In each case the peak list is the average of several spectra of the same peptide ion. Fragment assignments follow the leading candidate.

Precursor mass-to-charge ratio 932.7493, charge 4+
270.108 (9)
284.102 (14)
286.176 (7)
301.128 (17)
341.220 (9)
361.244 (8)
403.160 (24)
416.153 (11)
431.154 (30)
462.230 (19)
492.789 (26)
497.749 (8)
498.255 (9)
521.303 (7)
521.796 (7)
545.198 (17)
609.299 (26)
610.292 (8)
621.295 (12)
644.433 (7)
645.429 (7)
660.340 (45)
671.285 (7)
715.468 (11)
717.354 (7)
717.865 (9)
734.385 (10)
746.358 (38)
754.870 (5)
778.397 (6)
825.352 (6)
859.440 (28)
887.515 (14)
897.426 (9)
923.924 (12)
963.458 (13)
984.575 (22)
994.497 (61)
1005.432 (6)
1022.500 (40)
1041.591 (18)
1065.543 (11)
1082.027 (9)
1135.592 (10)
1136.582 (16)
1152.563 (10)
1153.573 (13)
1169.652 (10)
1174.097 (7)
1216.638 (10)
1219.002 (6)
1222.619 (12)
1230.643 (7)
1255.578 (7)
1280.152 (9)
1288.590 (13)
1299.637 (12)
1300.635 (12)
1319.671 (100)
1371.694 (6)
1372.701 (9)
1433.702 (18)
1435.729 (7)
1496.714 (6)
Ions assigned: {"internal-PGD": 270.108, "b3": 286.176, "internal-LVGA": 341.220, "y3": 361.244, "y10^2": 492.789, "b5-H2O": 498.255, "y11^2": 521.303, "y11^2 13C": 521.796, "y6": 644.433, "y7": 715.468, "b7": 746.358, "y9": 887.515, "y10": 984.575, "y11": 1041.591, "y13": 1169.652, "b21^2": 1174.097, "b22^2": 1230.643, "b23^2": 1280.152, "b26^2": 1372.701}
Proposed sequence: AITETTEQLIN[+0.9840]EPLDHRGEVVLVGAGPGDAGLLTLK
Posterior probability: 0.90
Lower-ranked matches: nothing close
Calculated monoisotopic mass: 3726.9680 Da; Bond coverage: 11 of 35; Source protein: Siroheme synthase (cysG, P0AEA8); Position in protein: 199-234; Taxon: Escherichia coli; Residues the ladder does not order: A1-T3, E4-E7, Q8-V21, G24-A25, G28-D29, G31-L33, T34-K36

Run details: The sample under study is from Escherichia coli. Fragmentation mode: HCD.